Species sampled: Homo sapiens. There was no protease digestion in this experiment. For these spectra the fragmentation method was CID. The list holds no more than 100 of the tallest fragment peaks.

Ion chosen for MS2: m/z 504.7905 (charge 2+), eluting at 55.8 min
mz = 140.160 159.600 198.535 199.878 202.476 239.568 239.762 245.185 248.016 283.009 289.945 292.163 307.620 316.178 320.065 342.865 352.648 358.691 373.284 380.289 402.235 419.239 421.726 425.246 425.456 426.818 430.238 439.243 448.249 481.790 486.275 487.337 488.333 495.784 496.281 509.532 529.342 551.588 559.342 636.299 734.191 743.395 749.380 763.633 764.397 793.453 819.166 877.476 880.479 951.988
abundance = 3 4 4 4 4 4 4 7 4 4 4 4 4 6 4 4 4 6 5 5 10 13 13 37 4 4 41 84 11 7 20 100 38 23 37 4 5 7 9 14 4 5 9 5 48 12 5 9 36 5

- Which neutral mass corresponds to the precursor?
  It comes to 1007.566 Da, via (m/z − 1.00728) × 2.

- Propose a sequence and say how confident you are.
    KSYAGEKIL: high, 99%

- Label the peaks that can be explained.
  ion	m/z
y2	245.185
y3	373.284
y5	559.342
y7	793.453
y8	880.479
b6	636.299
b7	764.397
b8	877.476
b8++	439.243
b8-H2O++	430.238
precursor-H2O++	495.784
precursor-NH3++	496.281

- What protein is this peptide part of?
  Structural maintenance of chromosomes protein 4 (SMC4, Q9NTJ3), residues 93 to 101.

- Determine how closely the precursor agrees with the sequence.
  The calculated value is m/z 504.7898, and the resulting error is +1.3 ppm.

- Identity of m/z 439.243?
  The peak at m/z 439.243 comes from b8++, that is, the first 8 residues (KSYAGEKI), charge 2+.